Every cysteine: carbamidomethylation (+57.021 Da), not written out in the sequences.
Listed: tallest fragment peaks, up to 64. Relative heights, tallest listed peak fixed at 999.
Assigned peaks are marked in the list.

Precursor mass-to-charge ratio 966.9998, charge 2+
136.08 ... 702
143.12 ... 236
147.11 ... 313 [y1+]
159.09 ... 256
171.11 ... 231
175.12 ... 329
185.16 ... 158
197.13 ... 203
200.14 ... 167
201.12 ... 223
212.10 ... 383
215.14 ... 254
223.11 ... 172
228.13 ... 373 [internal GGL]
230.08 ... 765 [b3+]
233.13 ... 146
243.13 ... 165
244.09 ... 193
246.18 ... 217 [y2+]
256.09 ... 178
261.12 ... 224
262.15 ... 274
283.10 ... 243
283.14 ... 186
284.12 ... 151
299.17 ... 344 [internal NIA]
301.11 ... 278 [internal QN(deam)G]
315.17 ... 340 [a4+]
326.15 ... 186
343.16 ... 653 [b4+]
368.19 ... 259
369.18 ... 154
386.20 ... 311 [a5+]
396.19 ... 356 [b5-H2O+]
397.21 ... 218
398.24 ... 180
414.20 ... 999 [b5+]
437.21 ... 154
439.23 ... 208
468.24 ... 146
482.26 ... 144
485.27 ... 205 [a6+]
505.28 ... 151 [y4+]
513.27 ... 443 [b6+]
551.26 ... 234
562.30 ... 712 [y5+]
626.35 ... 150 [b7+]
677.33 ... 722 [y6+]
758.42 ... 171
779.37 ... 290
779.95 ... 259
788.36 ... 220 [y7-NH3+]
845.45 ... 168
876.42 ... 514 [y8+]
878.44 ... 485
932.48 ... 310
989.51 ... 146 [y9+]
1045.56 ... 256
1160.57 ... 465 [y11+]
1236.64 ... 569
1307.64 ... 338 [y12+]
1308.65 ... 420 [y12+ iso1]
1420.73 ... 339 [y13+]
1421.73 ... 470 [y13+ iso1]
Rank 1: DGGLAVLFGNIAQN(deam)GCVVK
Confidence in the match: 99%
Mods: deamidation on N14; Chemical formula: C84H137N23O27S; Calculated monoisotopic mass: 1931.9775 Da; Mass error: +3.9 ppm; Explained intensity: 52%; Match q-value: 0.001; Precursor neutral mass: 1931.985 Da; Order not shown by the fragments: D1-G3, G9-N10, A12-Q13, C16-V17

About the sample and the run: Protease: trypsin. Which instrument and fragmentation? Q Exactive and HCD.